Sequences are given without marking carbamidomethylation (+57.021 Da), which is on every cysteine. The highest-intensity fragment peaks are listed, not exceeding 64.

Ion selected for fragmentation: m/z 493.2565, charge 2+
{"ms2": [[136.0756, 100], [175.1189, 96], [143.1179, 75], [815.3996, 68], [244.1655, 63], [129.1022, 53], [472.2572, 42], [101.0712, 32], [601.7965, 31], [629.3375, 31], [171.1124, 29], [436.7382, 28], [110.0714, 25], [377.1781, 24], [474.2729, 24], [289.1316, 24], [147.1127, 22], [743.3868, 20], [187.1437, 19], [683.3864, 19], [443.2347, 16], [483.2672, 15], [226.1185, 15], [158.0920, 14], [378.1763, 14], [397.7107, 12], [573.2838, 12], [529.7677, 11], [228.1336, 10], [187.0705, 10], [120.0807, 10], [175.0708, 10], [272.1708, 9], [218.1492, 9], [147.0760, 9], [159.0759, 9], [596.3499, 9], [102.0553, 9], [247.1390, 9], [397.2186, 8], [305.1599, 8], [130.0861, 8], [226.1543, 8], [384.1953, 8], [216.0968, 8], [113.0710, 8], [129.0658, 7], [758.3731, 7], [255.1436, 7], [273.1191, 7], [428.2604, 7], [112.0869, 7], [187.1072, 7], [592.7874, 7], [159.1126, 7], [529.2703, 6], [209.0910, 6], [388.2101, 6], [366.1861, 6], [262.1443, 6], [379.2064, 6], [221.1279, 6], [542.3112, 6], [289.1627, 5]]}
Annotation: 175.1189 y1 +R, 272.1708 y2 +P, 443.2347 y4 +GN, 629.3375 y6 +SV, 758.3731 y7 +E, 815.3996 y8 +G, 171.1124 b2 +AV, 228.1336 b3 +G, 158.0920 y1-NH3, 255.1436 y2-NH3, 143.1179 a2, 102.0553 imm. E, 112.0869 imm. R-NH3
Putative peptide: AVGESVGNPR
Confidence: 99%
Calculated monoisotopic mass: 984.4989 Da | Explained intensity: 31% | Bond coverage: 6 of 9 | Taxon: Arabidopsis thaliana | Observed mass: 984.498 Da

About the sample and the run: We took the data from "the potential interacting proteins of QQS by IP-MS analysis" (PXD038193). The sample was obtained from Arabidopsis thaliana. The study looks for proteins that interact with QQS in Arabidopsis anthers at flower stages 12-15. Anthers from plants overexpressing tagged QQS (35S:QQS-Flag or 35S:QQS-GFP) and from wild type were immunoprecipitated with anti-FLAG or anti-GFP and analysed by MS. Wild type serves as the background control for each tag. Recorded for this sample: material: anthers; time: flower stage 12-15; genotype: QQS overexpression (35S:QQS-Flag); extract: anti-FLAG immunoprecipitation. The proteins had been digested by trypsin. The measurements used LTQ as the mass spectrometer and HCD for fragmentation.